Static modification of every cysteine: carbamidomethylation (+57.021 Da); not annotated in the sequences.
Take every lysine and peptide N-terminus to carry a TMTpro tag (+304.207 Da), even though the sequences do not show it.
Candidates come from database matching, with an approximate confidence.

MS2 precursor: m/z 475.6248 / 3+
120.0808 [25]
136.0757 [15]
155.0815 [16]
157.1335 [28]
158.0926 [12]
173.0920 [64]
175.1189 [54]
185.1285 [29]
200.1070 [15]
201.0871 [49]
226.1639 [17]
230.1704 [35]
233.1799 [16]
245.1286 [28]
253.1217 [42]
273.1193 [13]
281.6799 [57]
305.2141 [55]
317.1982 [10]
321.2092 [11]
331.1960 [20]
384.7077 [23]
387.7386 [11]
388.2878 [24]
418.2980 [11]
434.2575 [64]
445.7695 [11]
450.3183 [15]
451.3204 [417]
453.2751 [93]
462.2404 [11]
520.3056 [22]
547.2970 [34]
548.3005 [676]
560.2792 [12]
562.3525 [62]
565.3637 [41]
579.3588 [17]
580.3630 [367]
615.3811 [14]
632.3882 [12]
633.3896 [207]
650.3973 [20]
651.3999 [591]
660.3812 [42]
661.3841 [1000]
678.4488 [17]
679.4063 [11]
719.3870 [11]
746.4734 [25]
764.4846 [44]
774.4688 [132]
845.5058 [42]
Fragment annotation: {"451.3204": "y1", "226.1639": "y1++", "580.3630": "y2", "651.3999": "y3", "764.4846": "y4", "434.2575": "b1", "548.3005": "b2", "661.3841": "b3", "774.4688": "b4", "845.5058": "b5", "562.3525": "y2-H2O", "281.6799": "y2-H2O++", "317.1982": "y3-H2O++", "746.4734": "y4-H2O", "520.3056": "a2", "633.3896": "a3", "157.1335": "int LA-CO", "173.0920": "int AE-CO", "185.1285": "int LA", "201.0871": "int AE", "305.2141": "whole tag"}
Sequence: ENLLAEK [95%]
Calculated monoisotopic mass: 1423.8532 Da; Mass error: -0.4 ppm; Intensity explained: 84%; Bond coverage: 6 of 6; From protein: Dolichyl-diphosphooligosaccharide--protein glycosyltransferase subunit TUSC3 (Tusc3, Q8BTV1); Protein positions: 46-52; Taxon: Mus musculus; Precursor neutral mass: 1423.853 Da

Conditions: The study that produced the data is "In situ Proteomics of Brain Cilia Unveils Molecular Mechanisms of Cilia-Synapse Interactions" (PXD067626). Species of origin: Mus musculus. Sample conditions: extract: streptavidin-enriched biotinylated proteins; fraction: fraction 5. Digest: trypsin. Fragmented using HCD.